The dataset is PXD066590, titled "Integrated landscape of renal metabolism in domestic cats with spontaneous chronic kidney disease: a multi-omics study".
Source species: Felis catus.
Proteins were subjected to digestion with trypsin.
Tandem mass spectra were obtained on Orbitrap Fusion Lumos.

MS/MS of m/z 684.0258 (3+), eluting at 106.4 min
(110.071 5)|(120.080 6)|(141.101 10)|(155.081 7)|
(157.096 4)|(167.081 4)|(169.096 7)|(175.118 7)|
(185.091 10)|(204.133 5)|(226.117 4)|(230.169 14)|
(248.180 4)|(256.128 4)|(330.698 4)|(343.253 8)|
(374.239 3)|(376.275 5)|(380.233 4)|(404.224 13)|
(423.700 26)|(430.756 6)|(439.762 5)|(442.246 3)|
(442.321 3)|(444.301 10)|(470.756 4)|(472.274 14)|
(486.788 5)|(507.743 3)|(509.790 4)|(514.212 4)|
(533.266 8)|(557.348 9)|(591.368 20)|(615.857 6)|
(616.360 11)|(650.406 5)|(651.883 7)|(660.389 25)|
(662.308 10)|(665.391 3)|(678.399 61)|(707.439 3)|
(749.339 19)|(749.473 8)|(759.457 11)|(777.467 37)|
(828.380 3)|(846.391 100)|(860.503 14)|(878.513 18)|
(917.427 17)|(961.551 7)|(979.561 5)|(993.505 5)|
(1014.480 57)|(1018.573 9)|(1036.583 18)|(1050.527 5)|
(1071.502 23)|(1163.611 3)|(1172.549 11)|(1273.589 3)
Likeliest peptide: (+229.16)-LTFSVTTGPAPSEEAGTR
ID confidence: confident
Molecular formula: C86[13C]4H145N22[15N]O31
Bonds covered: 15 of 17
Protein: Protein-glutamine gamma-glutamyltransferase 2 (TGM2, A0ABI7XZM1)
Measured neutral mass: 2049.056 Da
Residues whose order the peaks leave open: A15-T17
Fragment ions: 846.391 is y8; 678.399 is b4; 1014.480 is y10; 777.467 is b5; 423.700 is y8^2; 660.389 is b4-H2O; 1071.502 is y11; 591.368 is b3; 749.339 is y7; 878.513 is b6; 1036.583 is b8; 917.427 is y9; 230.169 is cleaved tag; 860.503 is b6-H2O; 404.224 is y4; 1172.549 is y12; 759.457 is b5-H2O; 444.301 is b2; 185.091 is internal PS; 662.308 is y6; 141.101 is internal PA-CO; 1018.573 is b8-H2O; 343.253 is b1; 533.266 is y5; 749.473 is a5; 155.081 is internal GP; 169.096 is internal PA; 175.118 is y1; 961.551 is b7-H2O; 120.080 is immonium F; 979.561 is b7; 650.406 is a4; 256.128 is internal TGP; 226.117 is internal GPA; 167.081 is internal PS-H2O; 157.096 is internal PS-CO; 514.212 is internal PSEEA; 1273.589 is y13; 507.743 is y10^2; 828.380 is y8-H2O